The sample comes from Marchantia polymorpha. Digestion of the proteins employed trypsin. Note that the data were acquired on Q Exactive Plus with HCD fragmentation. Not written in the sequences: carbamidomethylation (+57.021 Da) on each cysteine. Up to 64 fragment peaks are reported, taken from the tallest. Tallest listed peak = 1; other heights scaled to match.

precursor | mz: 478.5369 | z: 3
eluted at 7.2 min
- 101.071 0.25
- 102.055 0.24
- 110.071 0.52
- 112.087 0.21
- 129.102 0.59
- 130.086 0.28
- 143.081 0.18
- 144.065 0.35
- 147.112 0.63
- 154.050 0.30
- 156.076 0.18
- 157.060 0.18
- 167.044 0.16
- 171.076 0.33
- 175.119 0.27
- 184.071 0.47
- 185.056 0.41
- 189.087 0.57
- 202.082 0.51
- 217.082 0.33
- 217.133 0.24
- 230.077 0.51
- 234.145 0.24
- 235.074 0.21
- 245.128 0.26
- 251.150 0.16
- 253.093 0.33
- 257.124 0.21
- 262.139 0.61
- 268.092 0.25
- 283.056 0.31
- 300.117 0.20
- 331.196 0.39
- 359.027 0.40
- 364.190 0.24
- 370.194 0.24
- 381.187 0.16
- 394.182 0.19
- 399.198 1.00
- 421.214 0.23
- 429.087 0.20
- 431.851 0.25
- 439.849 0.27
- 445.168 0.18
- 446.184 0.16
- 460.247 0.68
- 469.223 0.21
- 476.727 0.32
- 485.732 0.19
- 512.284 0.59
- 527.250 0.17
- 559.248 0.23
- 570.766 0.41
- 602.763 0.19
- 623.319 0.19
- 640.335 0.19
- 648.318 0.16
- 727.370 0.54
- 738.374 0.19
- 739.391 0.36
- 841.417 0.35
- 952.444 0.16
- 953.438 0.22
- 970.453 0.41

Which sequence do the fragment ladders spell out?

Charge 3+ and m/z 478.5369 put the neutral mass of the precursor at 1432.589 Da.

y-ion series, C-terminus onward, starting at 19.018 (water plus a proton):
y1 147.112: +128.094 = K
y2 262.139: +115.027 = D
y3 399.198: +137.059 = H
y4 512.284: +113.086 = L/I
y5 640.335: +128.051 = Q
y6 727.370: +87.035 = S
y7 841.417: +114.047 = N
y8 970.453: +129.036 = E
Gap between the last y ion and the whole peptide (MH+): 463.14 = an unassigned stretch

These singly charged ions give only part of the sequence: [463.14]ENSQLHDK. L stands for leucine or isoleucine, which have the same mass.

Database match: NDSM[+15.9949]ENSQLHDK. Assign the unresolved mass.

463.14 = NDSM[+15.9949] (calculated 463.137)
The peptide's calculated mass is 1432.589 Da.

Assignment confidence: firm, 99%
Fragment ions:
Imm-Q: 101.07
Imm-E: 102.06
Imm-H: 110.07
y1-H2O: 129.10
y1-NH3: 130.09
y1: 147.11
a2: 202.08
b2: 230.08
int(SM[+15.9949]): 235.07
int(LH): 251.15
int(HD): 253.09
y2: 262.14
y6 2+: 364.19
y3-H2O: 381.19
y3: 399.20
y7 2+: 421.21
y8-H2O 2+: 476.73
y8 2+: 485.73
y4: 512.28
y9-CH4SO 2+: 527.25
y9 2+: 559.25
y10-CH4SO 2+: 570.77
y10 2+: 602.76
y5-NH3: 623.32
y5: 640.34
y6: 727.37
y7: 841.42
y8-H2O: 952.44
y8-NH3: 953.44
y8: 970.45